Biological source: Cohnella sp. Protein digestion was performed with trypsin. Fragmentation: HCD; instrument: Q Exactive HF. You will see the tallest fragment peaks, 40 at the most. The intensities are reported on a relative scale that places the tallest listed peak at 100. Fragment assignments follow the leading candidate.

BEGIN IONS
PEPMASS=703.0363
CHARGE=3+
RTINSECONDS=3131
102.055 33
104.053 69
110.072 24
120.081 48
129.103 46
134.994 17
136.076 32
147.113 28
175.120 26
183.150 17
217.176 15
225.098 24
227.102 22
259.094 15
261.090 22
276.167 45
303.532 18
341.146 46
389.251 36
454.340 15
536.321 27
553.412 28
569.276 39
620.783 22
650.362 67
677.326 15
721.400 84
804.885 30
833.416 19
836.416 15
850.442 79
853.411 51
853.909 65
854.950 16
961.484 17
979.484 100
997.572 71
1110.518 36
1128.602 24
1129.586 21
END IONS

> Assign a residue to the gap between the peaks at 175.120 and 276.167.
Spacing 101.047 -> threonine (T), residue mass 101.048.

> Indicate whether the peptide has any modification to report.
None.

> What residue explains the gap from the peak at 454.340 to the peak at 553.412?
Taking the difference yields 99.072, in agreement with valine (V), residue mass 99.068.

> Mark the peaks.
y1 +R at 175.120 | y2 +T at 276.167 | y3 +L at 389.251 | y4 +F at 536.321 | y5 +N at 650.362 | y6 +A at 721.400 | y7 +E at 850.442 | y8 +E at 979.484 | y9 +M at 1110.518 | b4 at 454.340 | b5 +V at 553.412 | b11 at 997.572 | b12 +M at 1128.602 | y7-NH3 at 833.416 | y8-H2O at 961.484 | internal EE at 259.094 | internal ME at 261.090 | imm(E) at 102.055 | imm(M) at 104.053 | imm(F) at 120.081

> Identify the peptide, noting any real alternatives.
KIIVVGGGDSAMEEANFLTR [99%]

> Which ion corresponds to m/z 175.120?
m/z 175.120 is identified as y1, representing the last residue (R), charge 1+.

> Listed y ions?
y1, y2, y3, y4, y5, y6, y7, y8 and y9.

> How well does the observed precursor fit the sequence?
Theory gives m/z 703.0333; the error is then +4.3 ppm.

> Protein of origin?
Thioredoxin reductase (DFP98_12586, A0A3D9IPV5, Cohnella phaseoli), residues 144 to 163; number of other genes with the same peptide: 1.